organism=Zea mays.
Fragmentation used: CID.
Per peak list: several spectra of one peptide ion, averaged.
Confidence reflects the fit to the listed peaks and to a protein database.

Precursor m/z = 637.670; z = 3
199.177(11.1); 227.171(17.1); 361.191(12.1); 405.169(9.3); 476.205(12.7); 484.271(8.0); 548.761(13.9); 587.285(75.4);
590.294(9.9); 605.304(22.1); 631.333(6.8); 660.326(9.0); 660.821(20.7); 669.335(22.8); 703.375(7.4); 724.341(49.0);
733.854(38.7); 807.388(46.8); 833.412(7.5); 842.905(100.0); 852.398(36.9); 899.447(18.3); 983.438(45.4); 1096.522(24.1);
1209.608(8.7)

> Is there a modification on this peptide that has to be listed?
No, there is none to report.

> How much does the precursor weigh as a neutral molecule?
With 1.00728 as the proton mass, (m/z − 1.00728) × 3 = 1909.988 Da.

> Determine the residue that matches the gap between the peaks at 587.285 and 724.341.
Delta = 137.056; match: histidine (H) (residue mass 137.059).

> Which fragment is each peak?
- 842.91: y(13)^2+
- 587.29: y(4)
- 724.34: y(5)
- 807.39: y(12)^2+
- 983.44: y(7)
- 733.85: y(11)^2+
- 852.40: y(6)
- 1096.52: y(8)
- 669.34: y(10)^2+
- 605.30: y(9)^2+
- 660.82: y(10)-NH3^2+
- 899.45: y(14)^2+
- 227.17: b(2)
- 548.76: y(8)^2+
- 476.21: internal AFEQ
- 361.19: y(2)
- 199.18: a(2)
- 405.17: internal FEQ
- 660.33: y(10)-H2O^2+
- 1209.61: y(9)
- 484.27: internal EQLL

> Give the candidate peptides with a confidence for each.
{"LLAFEQLLMQHPEWR": "secure, 99%"}

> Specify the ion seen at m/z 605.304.
That's y(9)^2+ at m/z 605.304, in other words the last 9 residues (LLMQHPEWR), charge 2+.

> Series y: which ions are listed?
y2, y4, y5, y6, y7, y8, y9, y10, y11, y12, y13 and y14.

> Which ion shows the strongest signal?
m/z 842.905 is labelled y(13)^2+, which refers to the last 13 residues (AFEQLLMQHPEWR), charge 2+.